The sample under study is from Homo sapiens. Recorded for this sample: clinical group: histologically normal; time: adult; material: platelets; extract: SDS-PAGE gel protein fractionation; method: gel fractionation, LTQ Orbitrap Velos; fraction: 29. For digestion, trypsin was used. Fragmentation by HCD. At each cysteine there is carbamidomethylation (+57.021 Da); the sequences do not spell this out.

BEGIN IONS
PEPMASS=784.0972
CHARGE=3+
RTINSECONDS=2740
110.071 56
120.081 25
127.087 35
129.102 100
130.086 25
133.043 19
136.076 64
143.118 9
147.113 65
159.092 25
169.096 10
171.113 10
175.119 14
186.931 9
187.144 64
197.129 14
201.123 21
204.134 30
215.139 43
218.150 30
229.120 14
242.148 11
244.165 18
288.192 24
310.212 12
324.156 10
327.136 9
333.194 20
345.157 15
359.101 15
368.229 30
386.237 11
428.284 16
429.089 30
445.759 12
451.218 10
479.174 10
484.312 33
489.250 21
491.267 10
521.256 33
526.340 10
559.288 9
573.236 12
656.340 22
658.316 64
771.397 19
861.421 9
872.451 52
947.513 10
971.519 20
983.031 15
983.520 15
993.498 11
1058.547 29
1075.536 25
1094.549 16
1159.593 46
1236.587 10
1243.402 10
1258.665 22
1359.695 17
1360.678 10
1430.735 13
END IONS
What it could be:
* (carb)-LTKANVIHATVTSVTLHSTEGK 0.80
* LTK(carb)ANVIHATVTSVTLHSTEGK 0.15
Species: Homo sapiens | Observed mass: 2349.270 Da
Annotated peaks (first sequence):
- 129.102: a1+
- 147.113: y1+
- 187.144: internal TL-CO
- 658.316: y6+
- 110.071: imm. H
- 872.451: y8+
- 1159.593: y11+
- 215.139: internal TL
- 521.256: y5+
- 204.134: y2+
- 368.229: b3-H2O+
- 1058.547: y10+
- 130.086: y1-NH3+
- 1258.665: y12+
- 201.123: internal TV
- 971.519: y9+
- 771.397: y7+
- 1359.695: y13+
- 983.031: y19++
- 197.129: internal TL-H2O
- 1430.735: y14+
- 386.237: b3+
- 947.513: y18++